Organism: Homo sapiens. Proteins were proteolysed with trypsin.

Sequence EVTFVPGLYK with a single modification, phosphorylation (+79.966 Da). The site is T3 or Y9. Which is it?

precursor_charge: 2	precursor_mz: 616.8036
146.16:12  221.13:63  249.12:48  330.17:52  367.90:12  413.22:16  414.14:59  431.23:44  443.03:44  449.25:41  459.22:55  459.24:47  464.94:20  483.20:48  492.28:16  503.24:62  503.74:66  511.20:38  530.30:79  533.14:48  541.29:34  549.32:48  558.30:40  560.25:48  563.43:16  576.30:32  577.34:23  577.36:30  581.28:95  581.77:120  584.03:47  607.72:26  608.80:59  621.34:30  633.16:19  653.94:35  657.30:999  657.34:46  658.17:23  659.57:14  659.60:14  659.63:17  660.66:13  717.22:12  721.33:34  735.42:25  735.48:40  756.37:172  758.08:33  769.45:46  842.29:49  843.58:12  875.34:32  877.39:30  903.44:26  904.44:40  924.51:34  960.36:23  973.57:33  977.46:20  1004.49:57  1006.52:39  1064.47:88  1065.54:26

For b3 at 330.17, y5 at 657.30 and y6 at 756.37, Y9 gives a match and placement on T3 gives none. Modified at Y9: EVTFVPGLY[Phospho]K.

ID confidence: 0.99
Ions assigned:
y4: 560.25
y5: 657.30
y6: 756.37
y7: 903.44
y8: 1004.49
b3: 330.17
b5: 576.30
b4-H2O: 459.22
b5-H2O: 558.30
int TF-CO: 221.13
int TF: 249.12
int GLY[Phospho]: 414.14
int PGLY[Phospho]: 511.20